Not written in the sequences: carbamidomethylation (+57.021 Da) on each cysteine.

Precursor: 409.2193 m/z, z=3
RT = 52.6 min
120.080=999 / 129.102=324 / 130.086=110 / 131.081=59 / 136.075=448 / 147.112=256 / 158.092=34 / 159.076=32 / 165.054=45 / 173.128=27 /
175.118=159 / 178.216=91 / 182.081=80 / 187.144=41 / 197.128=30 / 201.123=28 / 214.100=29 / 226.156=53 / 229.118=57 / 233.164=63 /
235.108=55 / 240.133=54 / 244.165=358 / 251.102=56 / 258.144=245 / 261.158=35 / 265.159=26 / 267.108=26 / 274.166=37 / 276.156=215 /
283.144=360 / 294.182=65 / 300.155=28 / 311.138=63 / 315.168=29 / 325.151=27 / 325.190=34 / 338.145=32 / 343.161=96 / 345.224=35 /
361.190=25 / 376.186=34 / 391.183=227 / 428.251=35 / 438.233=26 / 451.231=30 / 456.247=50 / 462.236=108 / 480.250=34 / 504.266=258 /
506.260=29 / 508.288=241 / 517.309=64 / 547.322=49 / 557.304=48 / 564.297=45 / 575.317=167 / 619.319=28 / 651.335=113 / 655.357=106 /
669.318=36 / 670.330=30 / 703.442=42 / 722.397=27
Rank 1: FKGEIFLDEK (99%)
Modified residues: none
Monoisotopic mass: 1224.6390 Da
Mass error: -2.4 ppm
Bonds covered: 6 of 9
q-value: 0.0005
Neutral mass: 1224.636 Da
Cleavage: one end was not made by the enzyme
Order not fixed by the main ion series: F1-E4
Peak assignments: y1 (147.11), y2 (276.16), y3 (391.18), y4 (504.27), y5 (651.34), b4 (462.24), b5 (575.32), y1-H2O (129.10), y1-NH3 (130.09), y2-H2O (258.14), y7-H2O++ (438.23), b3-H2O++ (158.09), b5-H2O (557.30), a5 (547.32), LD-CO internal (201.12), LD internal (229.12), IF-CO internal (233.16), IF internal (261.16), GEI internal (300.16), KGE internal (315.17), FLD internal (376.19), KGEI internal (428.25), imm F (120.08)

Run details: The specimen is from Homo sapiens. Sample conditions: material: retinal pigment epithelium, organelle-enriched fraction; clinical group: early AMD (Minnesota Grading System stage 2). Cleavage enzyme: trypsin. Instrument | Orbitrap Fusion Lumos.